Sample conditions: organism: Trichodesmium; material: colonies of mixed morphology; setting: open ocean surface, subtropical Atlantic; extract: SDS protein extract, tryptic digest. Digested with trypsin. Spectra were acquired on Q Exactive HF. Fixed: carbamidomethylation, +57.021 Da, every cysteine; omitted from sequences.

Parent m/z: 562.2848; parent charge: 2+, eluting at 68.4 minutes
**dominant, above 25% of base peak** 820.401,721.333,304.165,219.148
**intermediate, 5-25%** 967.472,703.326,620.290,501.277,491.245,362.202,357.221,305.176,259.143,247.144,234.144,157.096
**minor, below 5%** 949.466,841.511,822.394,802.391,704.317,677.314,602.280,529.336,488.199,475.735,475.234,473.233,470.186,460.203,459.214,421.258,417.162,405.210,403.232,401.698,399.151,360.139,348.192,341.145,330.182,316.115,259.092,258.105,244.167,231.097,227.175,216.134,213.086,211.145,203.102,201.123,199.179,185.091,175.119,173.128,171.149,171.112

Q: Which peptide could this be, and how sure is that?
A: GVFVTEEGASK (99%)

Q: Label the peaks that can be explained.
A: 234.144 (y2), 362.202 (y4), 491.245 (y5), 620.290 (y6), 721.333 (y7), 820.401 (y8), 967.472 (y9), 157.096 (b2), 304.165 (b3), 403.232 (b4), 216.134 (y2-H2O), 473.233 (y5-H2O), 602.280 (y6-H2O), 703.326 (y7-H2O), 802.391 (y8-H2O), 401.698 (y8-H2O²⁺), 949.466 (y9-H2O), 475.234 (y9-H2O²⁺), 173.128 (int(VT-CO)), 201.123 (int(VT)), 203.102 (int(TE-CO)), 213.086 (int(TE-H2O)), 219.148 (int(VF-CO)), 231.097 (int(TE)), 247.144 (int(VF)), 258.105 (int(EGA)), 259.092 (int(EE)), 316.115 (int(EEG)), 330.182 (int(FVT-H2O)), 348.192 (int(FVT)), 360.139 (int(TEE)), 417.162 (int(TEEG))

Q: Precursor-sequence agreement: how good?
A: Theoretical m/z = 562.2851, thus error = -0.6 ppm.

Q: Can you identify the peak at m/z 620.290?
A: m/z 620.290 represents y6, namely the last 6 residues (EEGASK), charge 1+.

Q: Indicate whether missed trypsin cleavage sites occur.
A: It has none.